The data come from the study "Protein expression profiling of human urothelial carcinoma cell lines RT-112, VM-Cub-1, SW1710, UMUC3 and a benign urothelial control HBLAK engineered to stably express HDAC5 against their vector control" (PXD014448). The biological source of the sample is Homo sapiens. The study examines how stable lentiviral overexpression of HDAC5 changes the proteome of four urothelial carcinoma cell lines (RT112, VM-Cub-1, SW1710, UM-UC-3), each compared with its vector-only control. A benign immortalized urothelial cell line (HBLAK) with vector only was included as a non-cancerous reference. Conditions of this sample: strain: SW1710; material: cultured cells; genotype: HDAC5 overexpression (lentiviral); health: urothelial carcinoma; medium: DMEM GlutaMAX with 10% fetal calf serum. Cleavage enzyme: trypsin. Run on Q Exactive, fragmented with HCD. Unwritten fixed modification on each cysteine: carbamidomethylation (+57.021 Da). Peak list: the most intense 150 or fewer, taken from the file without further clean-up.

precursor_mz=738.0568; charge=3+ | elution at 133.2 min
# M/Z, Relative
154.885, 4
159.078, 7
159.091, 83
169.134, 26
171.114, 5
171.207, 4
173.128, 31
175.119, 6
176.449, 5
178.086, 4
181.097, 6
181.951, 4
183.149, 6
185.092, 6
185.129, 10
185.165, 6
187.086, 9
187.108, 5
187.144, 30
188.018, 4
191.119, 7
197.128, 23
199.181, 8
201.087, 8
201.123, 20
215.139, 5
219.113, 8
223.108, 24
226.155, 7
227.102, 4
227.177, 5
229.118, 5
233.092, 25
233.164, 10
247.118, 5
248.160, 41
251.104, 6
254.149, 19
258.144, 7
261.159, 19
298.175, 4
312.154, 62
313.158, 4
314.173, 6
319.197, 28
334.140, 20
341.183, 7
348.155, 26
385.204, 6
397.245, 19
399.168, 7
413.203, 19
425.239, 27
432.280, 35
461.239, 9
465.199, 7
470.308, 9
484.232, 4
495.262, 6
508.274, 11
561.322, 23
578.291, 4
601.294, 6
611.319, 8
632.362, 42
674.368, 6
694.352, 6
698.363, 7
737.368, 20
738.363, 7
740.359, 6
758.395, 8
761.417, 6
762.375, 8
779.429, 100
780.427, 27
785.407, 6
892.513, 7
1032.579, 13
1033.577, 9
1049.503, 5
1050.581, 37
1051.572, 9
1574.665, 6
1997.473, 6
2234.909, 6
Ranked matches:
* YSTPVDIWSIGTIFAELATK (very strong)
PTMs: none
Elemental formula: C104H158N22O31
Calculated monoisotopic mass: 2211.1463 Da
Bonds covered: 10 of 19
Order not shown by the fragments: Y1-S2, T3-S9, G11-T12, T19-K20
Fragment annotation: 159.078 int(GT), 159.091 W immonium, 169.134 int(PV-CO), 171.114 int(IG), 173.128 int(SI-CO), 185.129 int(LA), 187.144 int(TI-CO), 191.119 int(FA-CO), 197.128 int(PV), 201.087 int(AE), 201.123 int(SI), 215.139 int(TI), 219.113 int(FA), 223.108 a2, 229.118 int(DI), 233.092 b2-H2O, 233.164 int(IF-CO), 248.160 y2, 251.104 b2, 258.144 int(SIG), 261.159 int(IF), 298.175 int(TPV), 312.154 int(PVD), 313.158 int(PVD)+i, 314.173 int(AEL), 319.197 y3, 334.140 b3-H2O, 348.155 int(FAE), 413.203 int(TPVD), 425.239 int(PVDI), 432.280 y4, 461.239 int(IFAE), 561.322 y5, 611.319 int(PVDIW), 632.362 y6, 761.417 y7-H2O, 779.429 y7, 780.427 y7+i, 892.513 y8, 1032.579 y10-H2O, 1033.577 y10-H2O+i, 1049.503 b9, 1050.581 y10